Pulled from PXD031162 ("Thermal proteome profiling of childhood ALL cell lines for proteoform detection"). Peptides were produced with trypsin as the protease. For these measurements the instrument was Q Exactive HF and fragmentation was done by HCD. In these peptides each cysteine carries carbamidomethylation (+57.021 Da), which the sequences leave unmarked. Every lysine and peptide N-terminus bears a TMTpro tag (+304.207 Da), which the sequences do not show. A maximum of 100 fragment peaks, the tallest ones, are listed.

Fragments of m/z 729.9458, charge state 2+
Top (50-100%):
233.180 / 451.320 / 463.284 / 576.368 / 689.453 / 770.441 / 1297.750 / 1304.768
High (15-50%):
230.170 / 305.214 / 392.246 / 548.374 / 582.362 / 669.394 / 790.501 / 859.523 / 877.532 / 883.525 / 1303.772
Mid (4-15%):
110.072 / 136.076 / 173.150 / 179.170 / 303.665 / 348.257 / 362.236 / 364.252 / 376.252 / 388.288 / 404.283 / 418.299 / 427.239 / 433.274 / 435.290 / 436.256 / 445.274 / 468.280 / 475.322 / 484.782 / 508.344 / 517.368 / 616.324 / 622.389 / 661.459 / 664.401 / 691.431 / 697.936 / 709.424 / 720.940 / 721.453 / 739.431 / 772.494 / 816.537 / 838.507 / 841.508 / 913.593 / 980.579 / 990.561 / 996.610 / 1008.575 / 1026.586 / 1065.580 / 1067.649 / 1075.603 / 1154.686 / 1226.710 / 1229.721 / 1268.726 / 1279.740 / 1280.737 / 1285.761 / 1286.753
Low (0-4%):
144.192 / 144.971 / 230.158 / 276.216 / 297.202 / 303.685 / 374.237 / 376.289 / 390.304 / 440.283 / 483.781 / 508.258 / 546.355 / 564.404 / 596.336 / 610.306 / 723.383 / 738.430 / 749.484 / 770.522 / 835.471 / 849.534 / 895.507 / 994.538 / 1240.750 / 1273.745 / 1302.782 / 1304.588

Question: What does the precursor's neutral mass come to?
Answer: Result 1457.877 Da; calc: (m/z − 1.00728) × 2.

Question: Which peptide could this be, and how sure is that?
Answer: SAILTSMK 0.99

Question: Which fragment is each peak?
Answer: {"305.214": "whole tag", "364.252": "a1+", "392.246": "b1+", "435.290": "a2+", "445.274": "b2-H2O+", "451.320": "y1+", "463.284": "b2+", "548.374": "a3+", "576.368": "b3+", "582.362": "y2+", "661.459": "a4+", "669.394": "y3+", "689.453": "b4+", "720.940": "prec-H2O++", "770.441": "y4+", "772.494": "b5-H2O+", "790.501": "b5+", "849.534": "a6+", "859.523": "b6-H2O+", "877.532": "b6+", "883.525": "y5+", "980.579": "a7+", "990.561": "b7-H2O+", "996.610": "y6+", "1008.575": "b7+", "1067.649": "y7+"}

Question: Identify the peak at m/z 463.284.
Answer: At m/z 463.284 the ion is b2+, which denotes the first 2 residues (SA), charge 1+.

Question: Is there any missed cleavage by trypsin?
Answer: None present.

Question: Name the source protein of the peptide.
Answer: Serine/threonine-protein kinase SMG1 (SMG1, Q96Q15), residues 3223 to 3230.

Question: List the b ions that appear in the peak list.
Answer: b1, b2, b3, b4, b5, b6 and b7.